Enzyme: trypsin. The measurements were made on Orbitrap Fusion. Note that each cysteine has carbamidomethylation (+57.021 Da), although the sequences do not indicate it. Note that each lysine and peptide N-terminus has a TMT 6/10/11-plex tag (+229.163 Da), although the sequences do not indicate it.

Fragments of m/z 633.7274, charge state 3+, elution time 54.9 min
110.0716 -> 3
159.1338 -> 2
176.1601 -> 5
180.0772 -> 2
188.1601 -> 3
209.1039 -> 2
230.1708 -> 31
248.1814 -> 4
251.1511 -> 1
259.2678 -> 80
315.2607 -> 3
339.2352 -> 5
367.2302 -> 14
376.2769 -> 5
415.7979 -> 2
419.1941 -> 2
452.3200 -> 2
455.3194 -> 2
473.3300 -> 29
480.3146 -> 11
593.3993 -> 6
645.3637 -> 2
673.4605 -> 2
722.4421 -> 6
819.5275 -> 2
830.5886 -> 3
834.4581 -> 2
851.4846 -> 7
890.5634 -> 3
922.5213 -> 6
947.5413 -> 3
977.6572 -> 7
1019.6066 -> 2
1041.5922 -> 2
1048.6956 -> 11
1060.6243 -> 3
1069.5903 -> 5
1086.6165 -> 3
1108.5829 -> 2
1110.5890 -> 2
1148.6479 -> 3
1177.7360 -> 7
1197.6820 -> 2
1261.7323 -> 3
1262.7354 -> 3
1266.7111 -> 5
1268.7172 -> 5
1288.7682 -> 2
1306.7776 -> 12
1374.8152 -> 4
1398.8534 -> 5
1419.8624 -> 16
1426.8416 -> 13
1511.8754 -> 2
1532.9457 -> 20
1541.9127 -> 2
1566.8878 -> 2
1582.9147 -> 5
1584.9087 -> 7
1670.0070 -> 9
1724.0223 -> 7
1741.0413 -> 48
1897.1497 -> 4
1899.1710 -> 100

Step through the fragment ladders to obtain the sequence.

Neutral precursor mass: 1898.160 Da, from m/z 633.7274 at charge 3+.

y ions read from the C-terminal end; the starting point is water plus a proton (19.018):
y1 376.2769: +357.2591 = K(+229.16)
y2 473.3300: +97.0531 = P
y3 830.5886: +357.2586 = K(+229.16)
y4 977.6572: +147.0686 = F
y5 1048.6956: +71.0384 = A
y6 1177.7360: +129.0404 = E
y7 1306.7776: +129.0416 = E
y8 1419.8624: +113.0848 = L/I
y9 1532.9457: +113.0833 = L/I
Difference between MH+ and the last y ion: 366.22 = H with the terminal +229.16

For the b series, read from the N-terminus and start from a proton (1.007):
b1 367.2302: +366.2229 = H with the terminal +229.16
b2 480.3146: +113.0844 = L/I
b3 593.3993: +113.0847 = L/I
b4 722.4421: +129.0428 = E
b5 851.4846: +129.0425 = E
b6 922.5213: +71.0367 = A
b7 1069.5903: +147.0690 = F
b8 1426.8416: +357.2513 = K(+229.16)
Mass difference, last b ion to MH+ minus H2O: 454.32 = a gap that fits K(+229.16) + P (order open)

Match = HLIEEAFKPK, mass (calc.) = 1898.160 Da. The mass differences alone cannot distinguish L from I.

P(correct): 99%
Peak annotations:
imm. H: 110.0716
cleaved tag: 230.1708
a1: 339.2352
b1: 367.2302
y1: 376.2769
y3(2+): 415.7979
a2: 452.3200
y2-H2O: 455.3194
y2: 473.3300
b2: 480.3146
b3: 593.3993
b4: 722.4421
y3: 830.5886
b5: 851.4846
b6: 922.5213
y4: 977.6572
a7: 1041.5922
y5: 1048.6956
b7: 1069.5903
y6: 1177.7360
y7-H2O: 1288.7682
y7: 1306.7776
a8: 1398.8534
y8: 1419.8624
b8: 1426.8416
y9: 1532.9457
p: 1899.1710